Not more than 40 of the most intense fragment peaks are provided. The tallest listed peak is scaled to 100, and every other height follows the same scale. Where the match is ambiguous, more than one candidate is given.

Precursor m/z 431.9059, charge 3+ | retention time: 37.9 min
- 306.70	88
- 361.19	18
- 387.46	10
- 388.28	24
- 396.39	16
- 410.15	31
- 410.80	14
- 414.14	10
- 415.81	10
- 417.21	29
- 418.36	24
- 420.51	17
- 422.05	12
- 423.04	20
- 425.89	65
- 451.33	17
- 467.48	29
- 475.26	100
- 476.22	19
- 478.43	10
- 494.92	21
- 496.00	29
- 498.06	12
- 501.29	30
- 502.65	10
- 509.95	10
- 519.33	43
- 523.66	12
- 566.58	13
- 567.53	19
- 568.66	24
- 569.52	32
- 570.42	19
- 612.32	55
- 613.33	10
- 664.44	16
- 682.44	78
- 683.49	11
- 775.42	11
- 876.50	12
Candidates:
1. (tmtpro)-ITYHNWR, 0.99
Formula: C54[13C]7H89N15[15N]2O14
Calculated mass: 1292.6950 Da
Precursor mass error: +0.6 ppm
Intensity explained: 59%
Bonds covered: 5 of 6
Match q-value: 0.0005
Marked peaks: 475.26 = y3 | 306.70 = y4++ | 682.44 = b3 | 425.89 = prec-H2O+++ | 612.32 = y4 | 519.33 = b2 | 410.15 = b4++ | 467.48 = b5++ | 388.28 = y5++ | 476.22 = y3 isotope | 361.19 = y2 | 664.44 = b3-H2O | 876.50 = y6 | 775.42 = y5 | 683.49 = b3 isotope | 613.33 = y4 isotope

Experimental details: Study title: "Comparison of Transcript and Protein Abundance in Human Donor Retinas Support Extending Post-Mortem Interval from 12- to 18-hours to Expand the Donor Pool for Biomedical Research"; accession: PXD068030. Sampled organism(s): Homo sapiens. The study tested whether extending the post-mortem interval from 12 to 18 hours changes transcript and protein abundance in human donor retinas. Paired eyes from 7 donors were used: the right eye retina was preserved at 12 hours and the left eye at 18 hours. Proteins were measured by TMTpro 16-plex quantitative proteomics, with all samples in one multiplex split into high-pH fractions. Conditions of this sample: material: retina (macular punch inferior to fovea); mixed in multiplex: post-mortem interval 12 h and 18 h, 7 donors; fraction: high pH fraction 29% acetonitrile. The protein sample was treated with trypsin for digestion. Mass spectrometer: Orbitrap Eclipse. Fragmentation method: CID. Fragment masses are of low resolution, good to about 0.5 m/z.